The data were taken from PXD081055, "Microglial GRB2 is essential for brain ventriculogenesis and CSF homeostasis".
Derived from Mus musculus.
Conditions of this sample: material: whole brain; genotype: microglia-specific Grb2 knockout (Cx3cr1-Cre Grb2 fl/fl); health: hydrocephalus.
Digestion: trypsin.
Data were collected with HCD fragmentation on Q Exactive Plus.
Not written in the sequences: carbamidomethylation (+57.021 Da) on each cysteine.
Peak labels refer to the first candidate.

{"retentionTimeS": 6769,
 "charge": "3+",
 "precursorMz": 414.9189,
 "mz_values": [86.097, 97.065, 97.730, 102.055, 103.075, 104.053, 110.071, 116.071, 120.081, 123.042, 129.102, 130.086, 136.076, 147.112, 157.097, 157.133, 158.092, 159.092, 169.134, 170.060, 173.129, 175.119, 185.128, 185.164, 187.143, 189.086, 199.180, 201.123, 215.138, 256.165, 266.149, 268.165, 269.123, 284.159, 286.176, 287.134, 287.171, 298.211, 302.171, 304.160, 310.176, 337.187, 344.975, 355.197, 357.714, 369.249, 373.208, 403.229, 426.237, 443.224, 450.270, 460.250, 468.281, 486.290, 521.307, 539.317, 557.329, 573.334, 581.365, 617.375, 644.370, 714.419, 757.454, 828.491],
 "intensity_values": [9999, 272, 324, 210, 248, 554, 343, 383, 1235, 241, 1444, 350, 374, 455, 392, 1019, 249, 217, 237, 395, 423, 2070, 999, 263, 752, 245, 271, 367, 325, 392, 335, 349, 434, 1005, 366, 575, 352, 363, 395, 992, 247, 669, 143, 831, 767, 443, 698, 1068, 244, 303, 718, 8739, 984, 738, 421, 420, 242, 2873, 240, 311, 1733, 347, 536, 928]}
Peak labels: 175.12 is y1 +R, 304.16 is y2 +E, 403.23 is y3 +V, 460.25 is y4 +G, 573.33 is y5 +L, 287.17 is y5^2, 644.37 is y6 +A, 757.45 is y7 +L, 828.49 is y8 +A, 201.12 is b2 +LS, 302.17 is b3 +T, 486.29 is b5 +IA, 158.09 is y1-NH3, 287.13 is y2-NH3, 443.22 is y4-NH3, 284.16 is b3-H2O, 468.28 is b5-H2O, 581.37 is b6-H2O, 173.13 is a2, 129.10 is int. GV-CO, 157.10 is int. GV, 157.13 is int. IA-CO, 185.13 is int. IA, 187.14 is int. TI-CO, 189.09 is int. ST, 215.14 is int. TI, 256.17 is int. ALA, 268.17 is int. TIA-H2O, 286.18 is int. TIA, 298.21 is int. IAL, 369.25 is int. IALA, 373.21 is int. STIA, 86.10 is imm. L/I, 102.06 is imm. E
Top candidate: LSTIALALGVER
Est. probability: 99%
Modified residues: none
Monoisotopic mass: 1241.7343 Da
Explained intensity: 78%
Measured neutral mass: 1241.735 Da